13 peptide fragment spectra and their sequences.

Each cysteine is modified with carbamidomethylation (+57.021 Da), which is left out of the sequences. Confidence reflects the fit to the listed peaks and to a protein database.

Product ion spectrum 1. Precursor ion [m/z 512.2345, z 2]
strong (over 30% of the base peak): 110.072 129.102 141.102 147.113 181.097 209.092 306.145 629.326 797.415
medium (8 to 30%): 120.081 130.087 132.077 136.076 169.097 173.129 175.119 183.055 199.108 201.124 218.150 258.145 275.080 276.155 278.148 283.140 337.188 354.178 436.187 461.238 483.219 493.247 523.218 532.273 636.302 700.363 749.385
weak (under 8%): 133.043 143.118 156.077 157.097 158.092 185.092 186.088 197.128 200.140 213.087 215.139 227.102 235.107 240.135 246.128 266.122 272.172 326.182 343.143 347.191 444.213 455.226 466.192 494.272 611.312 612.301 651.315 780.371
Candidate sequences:
- NCILSCEK (99%)
Precursor mass error: +1.9 ppm
Intensity explained: 21%
Cleavages seen: 6 of 7
Neutral mass: 1022.454 Da
Residues the ladder does not order: N1-C2
Ions assigned: y1 (147.113), y2 (276.155), y3 (436.187), y4 (523.218), y5 (636.302), y6 (749.385), b2 (275.080), y1-H2O (129.102), y1-NH3 (130.087), y2-H2O (258.145), immonium C(cam) (133.043)

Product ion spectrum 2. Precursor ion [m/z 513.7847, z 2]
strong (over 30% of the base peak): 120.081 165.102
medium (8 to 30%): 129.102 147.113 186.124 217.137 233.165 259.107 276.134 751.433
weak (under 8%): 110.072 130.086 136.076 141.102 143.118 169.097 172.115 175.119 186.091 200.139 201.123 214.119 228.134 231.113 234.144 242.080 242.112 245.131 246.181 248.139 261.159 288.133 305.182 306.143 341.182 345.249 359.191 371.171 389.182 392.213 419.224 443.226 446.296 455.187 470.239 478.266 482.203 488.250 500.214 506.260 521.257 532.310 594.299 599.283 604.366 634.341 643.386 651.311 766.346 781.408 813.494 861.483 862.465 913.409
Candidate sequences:
- FQFGTTVVK (99%)
Precursor mass error: +0.3 ppm
Intensity explained: 50%
Cleavages seen: 6 of 8
Neutral mass: 1025.555 Da
Residues the ladder does not order: F1-Q2, G4-T5
Ions assigned: y1 (147.113), y2 (246.181), y3 (345.249), y4 (446.296), y6 (604.366), y7 (751.433), b2 (276.134), y1-H2O (129.102), y1-NH3 (130.086), y8-H2O (861.483), y8-NH3 (862.465), b2-NH3 (259.107), a2 (248.139), internal-TV (201.123), internal-FGT-H2O (288.133), internal-FGT (306.143), internal-GTTV (359.191), immonium F (120.081)

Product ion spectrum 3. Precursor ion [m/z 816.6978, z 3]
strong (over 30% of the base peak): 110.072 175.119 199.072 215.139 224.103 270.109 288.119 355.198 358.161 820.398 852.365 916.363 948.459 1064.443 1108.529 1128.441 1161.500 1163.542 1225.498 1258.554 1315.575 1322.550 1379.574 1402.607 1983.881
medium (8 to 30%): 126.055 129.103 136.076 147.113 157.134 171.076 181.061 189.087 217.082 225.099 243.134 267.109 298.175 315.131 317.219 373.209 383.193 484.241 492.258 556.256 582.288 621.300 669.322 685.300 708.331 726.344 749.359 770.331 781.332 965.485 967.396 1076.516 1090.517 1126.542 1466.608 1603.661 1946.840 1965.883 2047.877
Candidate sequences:
- ESAITTIEHSGPPPDACEAYM[Oxidation]R (99%)
Precursor mass error: -0.7 ppm
Intensity explained: 71%
Cleavages seen: 14 of 21
Neutral mass: 2447.072 Da
Residues the ladder does not order: E1-S2, T6-E8, P14-D15, A16-C17, A19-M21
Ions assigned: y1 (175.119), y4 (556.256), y5 (685.300), y7 (916.363), y9 (1128.441), y10 (1225.498), y11 (1322.550), y12 (1379.574), y13 (1466.608), y14 (1603.661), y17 (1946.840), y18 (2047.877), b2 (217.082), b3 (288.119), b11 (1126.542), y4-CH4SO (492.258), y5-CH4SO (621.300), y6-CH4SO (781.332), y7-CH4SO (852.365), y8-CH4SO (967.396), y9-CH4SO (1064.443), y10-CH4SO (1161.500), y11-CH4SO (1258.554), y12-CH4SO (1315.575), y13-CH4SO (1402.607), y18-CH4SO (1983.881), b2-H2O (199.072), b3-H2O (270.109), b4-H2O (383.193), b5-H2O (484.241), b11-H2O (1108.529), a2 (189.087), internal-IT (215.139), internal-HS (225.099), internal-IE (243.134), internal-EH (267.109), internal-SAIT (373.209), immonium H (110.072), immonium Y (136.076)

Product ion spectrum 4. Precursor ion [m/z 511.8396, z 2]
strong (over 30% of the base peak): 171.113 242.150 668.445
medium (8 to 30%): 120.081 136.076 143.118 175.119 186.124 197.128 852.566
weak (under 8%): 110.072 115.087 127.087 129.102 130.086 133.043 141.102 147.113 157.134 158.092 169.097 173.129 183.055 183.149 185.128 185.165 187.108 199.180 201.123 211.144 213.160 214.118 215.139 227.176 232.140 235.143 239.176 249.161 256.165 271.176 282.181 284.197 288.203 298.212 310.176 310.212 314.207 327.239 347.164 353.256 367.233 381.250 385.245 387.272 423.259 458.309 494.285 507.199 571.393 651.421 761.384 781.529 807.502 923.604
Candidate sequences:
- VAALPLAVLR (99%)
Precursor mass error: -0.2 ppm
Intensity explained: 69%
Cleavages seen: 9 of 9
Neutral mass: 1021.665 Da
Residues the ladder does not order: none
Ions assigned: y1 (175.119), y2 (288.203), y3 (387.272), y4 (458.309), y5 (571.393), y6 (668.445), y7 (781.529), y8 (852.566), y9 (923.604), b2 (171.113), b3 (242.150), y1-NH3 (158.092), y2-NH3 (271.176), y6-NH3 (651.421), a2 (143.118), internal-AL-CO (157.134), internal-LP-CO (183.149), internal-AL (185.128), internal-VL-CO (185.165), internal-LP (211.144), internal-VL (213.160), internal-AAL (256.165), internal-ALP (282.181), internal-LAV (284.197), internal-PLAV (381.250)

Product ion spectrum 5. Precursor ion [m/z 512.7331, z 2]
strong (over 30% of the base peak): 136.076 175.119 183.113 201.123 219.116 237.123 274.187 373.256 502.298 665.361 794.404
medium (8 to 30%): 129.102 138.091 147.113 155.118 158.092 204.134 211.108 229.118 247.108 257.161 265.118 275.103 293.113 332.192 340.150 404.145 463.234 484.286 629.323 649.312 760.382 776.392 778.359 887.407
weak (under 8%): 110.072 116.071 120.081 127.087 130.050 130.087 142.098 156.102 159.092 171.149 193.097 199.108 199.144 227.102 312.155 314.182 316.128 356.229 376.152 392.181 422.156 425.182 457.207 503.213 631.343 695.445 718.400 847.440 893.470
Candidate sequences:
- M[Oxidation]VEWMQGK (90%)
Precursor mass error: -0.1 ppm
Intensity explained: 22%
Cleavages seen: 6 of 7
Neutral mass: 1023.452 Da
Residues the ladder does not order: M1-V2
Ions assigned: y1 (147.113), y2 (204.134), y3 (332.192), y4 (463.234), y5 (649.312), y6 (778.359), b2 (247.108), b3 (376.152), y1-H2O (129.102), y1-NH3 (130.087), y3-H2O (314.182), b2-CH4SO (183.113), b3-CH4SO (312.155), a2 (219.116), immonium W (159.092)

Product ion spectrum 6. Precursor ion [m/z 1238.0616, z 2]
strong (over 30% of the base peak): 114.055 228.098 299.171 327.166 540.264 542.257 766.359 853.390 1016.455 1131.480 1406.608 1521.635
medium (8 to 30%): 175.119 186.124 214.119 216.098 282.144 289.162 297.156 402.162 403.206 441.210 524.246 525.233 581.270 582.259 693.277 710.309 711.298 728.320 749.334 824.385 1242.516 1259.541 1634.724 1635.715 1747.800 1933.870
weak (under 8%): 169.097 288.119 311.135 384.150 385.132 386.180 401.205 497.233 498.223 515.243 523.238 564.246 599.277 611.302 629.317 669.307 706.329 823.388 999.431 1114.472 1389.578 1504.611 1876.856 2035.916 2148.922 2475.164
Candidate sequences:
- [Acetyl]-ANVNTGELLDFQDYSPEHNNR (99%)
Precursor mass error: -0.5 ppm
Intensity explained: 90%
Cleavages seen: 20 of 20
Neutral mass: 2474.109 Da
Residues the ladder does not order: none
Ions assigned: y1 (175.119), y2 (289.162), y3 (403.206), y4 (540.264), y5 (669.307), y6 (766.359), y7 (853.390), y8 (1016.455), y9 (1131.480), y10 (1259.541), y11 (1406.608), y12 (1521.635), y13 (1634.724), y14 (1747.800), y15 (1876.856), y16 (1933.870), b1 (114.055), b2 (228.098), b3 (327.166), b4 (441.210), b5 (542.257), b6 (599.277), b7 (728.320), y3-NH3 (386.180), y4-NH3 (523.238), y6-NH3 (749.334), y8-NH3 (999.431), y10-NH3 (1242.516), y11-NH3 (1389.578), y12-NH3 (1504.611), b5-H2O (524.246), b5-NH3 (525.233), b6-H2O (581.270), b7-H2O (710.309), b7-NH3 (711.298), b8-H2O (823.388), b8-NH3 (824.385), a3 (299.171), internal-NV-CO (186.124), internal-NV (214.119), internal-NT (216.098), internal-TGE (288.119), internal-TGEL (401.205), internal-NTGE (402.162), y13 isotope (1635.715)

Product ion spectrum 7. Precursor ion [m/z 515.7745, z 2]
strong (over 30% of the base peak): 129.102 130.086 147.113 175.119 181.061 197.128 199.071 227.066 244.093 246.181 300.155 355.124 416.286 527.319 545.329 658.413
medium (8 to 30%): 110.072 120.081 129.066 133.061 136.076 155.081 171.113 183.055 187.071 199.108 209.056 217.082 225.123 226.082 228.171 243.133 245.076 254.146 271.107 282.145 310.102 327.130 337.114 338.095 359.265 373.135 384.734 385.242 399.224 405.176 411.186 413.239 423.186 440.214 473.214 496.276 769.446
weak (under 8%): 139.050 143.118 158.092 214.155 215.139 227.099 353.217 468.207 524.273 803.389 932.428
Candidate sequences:
- EDQIEGLVK (99%)
Precursor mass error: +0.2 ppm
Intensity explained: 64%
Cleavages seen: 7 of 8
Neutral mass: 1029.534 Da
Residues the ladder does not order: E1-D2
Ions assigned: y1 (147.113), y2 (246.181), y3 (359.265), y4 (416.286), y5 (545.329), y6 (658.413), b2 (245.076), b3 (373.135), y1-H2O (129.102), y1-NH3 (130.086), y2-H2O (228.171), y5-H2O (527.319), y7-NH3 (769.446), y7-H2O 2+ (384.734), b2-H2O (227.066), b3-H2O (355.124), b4-H2O (468.207), a2 (217.082), internal-GL-CO (143.118), internal-GL (171.113), internal-EG (187.071), internal-IE-CO (215.139), internal-IE-H2O (225.123), internal-IE (243.133), internal-DQ (244.093), internal-IEG-H2O (282.145), internal-IEG (300.155), internal-EGLV (399.224), internal-IEGL (413.239)

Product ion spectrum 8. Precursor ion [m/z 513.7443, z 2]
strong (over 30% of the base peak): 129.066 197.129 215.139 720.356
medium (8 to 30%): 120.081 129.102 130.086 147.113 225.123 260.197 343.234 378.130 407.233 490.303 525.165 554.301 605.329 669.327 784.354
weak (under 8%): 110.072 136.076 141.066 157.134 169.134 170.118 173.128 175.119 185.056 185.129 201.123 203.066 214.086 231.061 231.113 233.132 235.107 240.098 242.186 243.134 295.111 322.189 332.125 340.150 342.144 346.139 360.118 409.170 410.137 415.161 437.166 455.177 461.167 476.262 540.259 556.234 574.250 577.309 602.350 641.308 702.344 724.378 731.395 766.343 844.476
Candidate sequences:
- EIDDFM[Oxidation]LK (99%)
Precursor mass error: +0.1 ppm
Intensity explained: 56%
Cleavages seen: 6 of 7
Neutral mass: 1025.474 Da
Residues the ladder does not order: E1-I2
Ions assigned: y1 (147.113), y2 (260.197), y3 (407.233), y4 (554.301), y5 (669.327), y6 (784.354), b2 (243.134), y1-H2O (129.102), y1-NH3 (130.086), y2-H2O (242.186), y3-CH4SO (343.234), y4-CH4SO (490.303), y5-CH4SO (605.329), y6-CH4SO (720.356), y6-H2O (766.343), b2-H2O (225.123), b3-H2O (340.150), b4-H2O (455.177), a2 (215.139), internal-DDF (378.130), internal-DFM[Oxidation] (410.137), internal-DDFM[Oxidation] (525.165), immonium F (120.081)

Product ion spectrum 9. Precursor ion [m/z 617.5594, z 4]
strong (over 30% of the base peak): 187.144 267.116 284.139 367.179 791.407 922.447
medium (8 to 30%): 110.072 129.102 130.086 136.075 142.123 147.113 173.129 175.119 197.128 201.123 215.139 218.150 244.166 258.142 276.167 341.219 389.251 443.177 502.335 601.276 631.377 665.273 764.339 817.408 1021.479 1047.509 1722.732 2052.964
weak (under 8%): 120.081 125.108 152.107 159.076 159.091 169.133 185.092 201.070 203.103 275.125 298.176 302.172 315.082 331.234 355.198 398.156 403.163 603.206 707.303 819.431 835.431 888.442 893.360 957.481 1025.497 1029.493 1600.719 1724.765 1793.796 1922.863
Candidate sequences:
- LTTVLTTHHHWDHAGGNEELAK (90%)
Precursor mass error: +1.8 ppm
Intensity explained: 27%
Cleavages seen: 9 of 21
Neutral mass: 2466.208 Da
Residues the ladder does not order: L1-T2, T3-V4, L5-H8, H9-D12, G15-E19
Ions assigned: y1 (147.113), y2 (218.150), y3 (331.234), y8 (817.408), y9 (888.442), y10 (1025.497), y14 (1600.719), y18 (2052.964), b2 (215.139), y1-H2O (129.102), y1-NH3 (130.086), y2-NH3 (201.123), y17-NH3 (1922.863), b2-H2O (197.128), b3-H2O (298.176), a2 (187.144), internal-TTV (302.172), immonium H (110.072), immonium W (159.091)

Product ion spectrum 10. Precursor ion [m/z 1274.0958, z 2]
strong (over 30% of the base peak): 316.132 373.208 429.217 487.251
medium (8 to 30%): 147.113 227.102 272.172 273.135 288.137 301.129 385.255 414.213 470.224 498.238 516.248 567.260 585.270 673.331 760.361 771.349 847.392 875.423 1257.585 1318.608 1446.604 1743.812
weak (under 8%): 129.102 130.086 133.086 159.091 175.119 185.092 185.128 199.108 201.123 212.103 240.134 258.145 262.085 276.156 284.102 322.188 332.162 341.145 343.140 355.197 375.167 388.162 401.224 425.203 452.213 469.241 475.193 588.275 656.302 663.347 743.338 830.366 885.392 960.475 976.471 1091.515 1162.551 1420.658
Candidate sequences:
- NWISSQSPLDTPMNTPDYDIPR (90%)
Precursor mass error: +0.9 ppm
Intensity explained: 14%
Cleavages seen: 10 of 21
Neutral mass: 2546.177 Da
Residues the ladder does not order: N1-W2, Q6-T11, P12-N14, P16-D17, Y18-D19
Ions assigned: y1 (175.119), y2 (272.172), y3 (385.255), y5 (663.347), y7 (875.423), y8 (976.471), y11 (1318.608), b2 (301.129), b3 (414.213), b5 (588.275), y6-H2O (760.361), b2-NH3 (284.102), a2 (273.135), immonium W (159.091)

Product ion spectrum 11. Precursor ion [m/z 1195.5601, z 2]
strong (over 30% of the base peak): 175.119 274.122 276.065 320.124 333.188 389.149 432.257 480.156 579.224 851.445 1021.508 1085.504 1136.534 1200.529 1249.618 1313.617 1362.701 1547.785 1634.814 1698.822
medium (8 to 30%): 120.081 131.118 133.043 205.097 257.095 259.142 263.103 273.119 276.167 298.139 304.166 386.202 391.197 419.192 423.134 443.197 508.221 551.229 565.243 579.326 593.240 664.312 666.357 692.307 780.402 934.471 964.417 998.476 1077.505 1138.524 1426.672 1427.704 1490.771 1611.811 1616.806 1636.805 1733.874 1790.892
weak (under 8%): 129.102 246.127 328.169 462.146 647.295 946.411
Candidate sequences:
- ICDFGVSGQLIDSM[Oxidation]ANSFVGTR (99%)
Precursor mass error: +0.6 ppm
Intensity explained: 82%
Cleavages seen: 17 of 21
Neutral mass: 2389.106 Da
Residues the ladder does not order: I1-C2, F4-G5, S7-Q9
Ions assigned: y1 (175.119), y2 (276.167), y3 (333.188), y4 (432.257), y5 (579.326), y6 (666.357), y7 (780.402), y8 (851.445), y9 (998.476), y10 (1085.504), y11 (1200.529), y12 (1313.617), y16 (1698.822), b2 (274.122), b3 (389.149), b5 (593.240), b6 (692.307), b9 (964.417), b10 (1077.505), y2-NH3 (259.142), y9-CH4SO (934.471), y10-CH4SO (1021.508), y11-CH4SO (1136.534), y12-CH4SO (1249.618), y13-CH4SO (1362.701), y14-CH4SO (1490.771), y15-CH4SO (1547.785), y16-CH4SO (1634.814), y17-CH4SO (1733.874), b9-H2O (946.411), a2 (246.127), a5 (565.243), a6 (664.312), internal-SGQ (273.119), internal-FGV (304.166), internal-DFG (320.124), internal-SGQL (386.202), internal-FGVS (391.197), internal-DFGV (419.192), internal-CDF (423.134), internal-CDFG (480.156), immonium F (120.081), immonium C(cam) (133.043)

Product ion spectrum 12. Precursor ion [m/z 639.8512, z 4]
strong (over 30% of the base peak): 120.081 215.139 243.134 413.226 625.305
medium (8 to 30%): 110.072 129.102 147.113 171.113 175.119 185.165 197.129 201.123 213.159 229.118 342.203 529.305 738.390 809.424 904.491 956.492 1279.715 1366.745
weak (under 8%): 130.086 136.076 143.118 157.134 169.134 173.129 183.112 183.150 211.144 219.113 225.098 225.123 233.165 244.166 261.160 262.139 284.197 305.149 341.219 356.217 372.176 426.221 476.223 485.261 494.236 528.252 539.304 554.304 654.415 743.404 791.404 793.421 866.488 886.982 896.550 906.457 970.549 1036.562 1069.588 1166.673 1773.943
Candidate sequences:
- LELEVLSPTAHSPLLFALPDHTR (99%)
Precursor mass error: +0.4 ppm
Intensity explained: 76%
Cleavages seen: 14 of 22
Neutral mass: 2555.376 Da
Residues the ladder does not order: L1-E2, V5-S7, P8-H11, P13-L14, H21-T22
Ions assigned: y1 (175.119), y3 (413.226), y4 (528.252), y5 (625.305), y6 (738.390), y7 (809.424), y8 (956.492), y9 (1069.588), y11 (1279.715), y12 (1366.745), y16 2+ (886.982), y19 2+ (1036.562), b2 (243.134), b3 (356.217), b4 (485.261), y13-H2O 2+ (743.404), b2-H2O (225.123), a2 (215.139), internal-LS-CO (173.129), internal-LS-H2O (183.112), internal-PL-CO (183.150), internal-VL-CO (185.165), internal-LS (201.123), internal-PL (211.144), internal-VL (213.159), internal-FA (219.113), internal-HS (225.098), internal-EV (229.118), internal-LF-CO (233.165), internal-LF (261.160), internal-LEV (342.203), internal-ELE (372.176), internal-PTAHS (494.236), immonium H (110.072), immonium F (120.081)

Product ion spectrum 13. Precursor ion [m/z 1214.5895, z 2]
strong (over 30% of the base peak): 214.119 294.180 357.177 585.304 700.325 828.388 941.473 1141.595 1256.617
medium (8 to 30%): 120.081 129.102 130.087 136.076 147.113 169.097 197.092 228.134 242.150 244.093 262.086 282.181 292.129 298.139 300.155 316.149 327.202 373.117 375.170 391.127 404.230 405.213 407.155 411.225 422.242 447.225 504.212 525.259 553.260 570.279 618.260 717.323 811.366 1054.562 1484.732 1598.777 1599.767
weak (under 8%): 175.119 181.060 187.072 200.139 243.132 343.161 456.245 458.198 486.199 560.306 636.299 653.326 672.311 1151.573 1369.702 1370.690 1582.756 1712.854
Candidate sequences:
- VNIENM[Oxidation]INDIDSLLQDYQFK (99%)
Precursor mass error: +0.7 ppm
Intensity explained: 84%
Cleavages seen: 17 of 19
Neutral mass: 2427.164 Da
Residues the ladder does not order: V1-N2, N5-M6
Ions assigned: y1 (147.113), y2 (294.180), y3 (422.242), y4 (585.304), y5 (700.325), y6 (828.388), y7 (941.473), y8 (1054.562), y9 (1141.595), y10 (1256.617), y11 (1369.702), y12 (1484.732), y13 (1598.777), b2 (214.119), b3 (327.202), b4 (456.245), b6 (717.323), y1-H2O (129.102), y1-NH3 (130.087), y3-H2O (404.230), y3-NH3 (405.213), y6-NH3 (811.366), b2-NH3 (197.092), b5-NH3 (553.260), b6-CH4SO (653.326), internal-NI-CO (200.139), internal-NI (228.134), internal-LQ (242.150), internal-IE (243.132), internal-EN (244.093), internal-NM[Oxidation] (262.086), internal-YQ (292.129), internal-IDS-H2O (298.139), internal-IDS (316.149), internal-IND (343.161), internal-NIE (357.177), internal-ENM[Oxidation]-H2O (373.117), internal-NM[Oxidation]I (375.170), internal-ENM[Oxidation] (391.127), internal-QDY (407.155), internal-IENM[Oxidation] (504.212), immonium F (120.081), immonium Y (136.076), y13 isotope (1599.767)

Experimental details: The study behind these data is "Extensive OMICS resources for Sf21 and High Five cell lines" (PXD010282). Organisms in this study: Spodoptera frugiperda and Trichoplusia ni. Protease for the digest: trypsin. The peak lists were processed by MaxQuant, which moves fragments of known charge to their 1+ m/z.